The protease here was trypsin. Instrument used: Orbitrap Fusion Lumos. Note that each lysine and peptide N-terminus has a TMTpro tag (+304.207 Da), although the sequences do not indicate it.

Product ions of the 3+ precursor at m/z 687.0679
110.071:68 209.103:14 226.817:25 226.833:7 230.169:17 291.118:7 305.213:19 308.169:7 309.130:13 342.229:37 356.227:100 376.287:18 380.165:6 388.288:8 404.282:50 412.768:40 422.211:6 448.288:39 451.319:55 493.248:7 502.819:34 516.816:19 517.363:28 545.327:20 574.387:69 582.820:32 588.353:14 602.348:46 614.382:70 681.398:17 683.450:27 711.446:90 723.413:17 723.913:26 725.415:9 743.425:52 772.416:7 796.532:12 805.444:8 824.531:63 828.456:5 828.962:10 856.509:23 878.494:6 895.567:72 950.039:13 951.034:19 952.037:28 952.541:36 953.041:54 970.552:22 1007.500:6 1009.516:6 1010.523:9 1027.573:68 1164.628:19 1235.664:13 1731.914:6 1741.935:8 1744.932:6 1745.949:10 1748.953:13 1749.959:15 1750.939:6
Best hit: VIGHLAHGNLEYK (confidence 99%)
Modified residues: only the fixed ones
Calculated mass: 2058.1871 Da
Mass error: -2.6 ppm
Intensity explained: 78%
Ion assignments: y(1) (451.319); y(2) (614.382); y(3) (743.425); y(4) (856.509); y(5) (970.552); y(6) (1027.573); y(7) (1164.628); y(7) 2+ (582.820); y(8) (1235.664); y(12) 2+ (828.456); b(1) (404.282); b(2) (517.363); b(3) (574.387); b(4) (711.446); b(4) 2+ (356.227); b(5) (824.531); b(5) 2+ (412.768); b(6) (895.567); b(6) 2+ (448.288); b(7) 2+ (516.816); b(8) 2+ (545.327); b(9) 2+ (602.348); b(11) 2+ (723.413); y(3)-H2O (725.415); y(5)-H2O (952.541); a(1) (376.287); a(4) (683.450); a(5) (796.532); parent-NH3 3+ (681.398); int(AH) (209.103); int(IGH) (308.169); int(HGN) (309.130); int(AHGN) (380.165); int(HGNL) (422.211); H immonium (110.071); whole tag (305.213); b(11) 2+ 13C (723.913); y(12) 2+ 13C (828.962)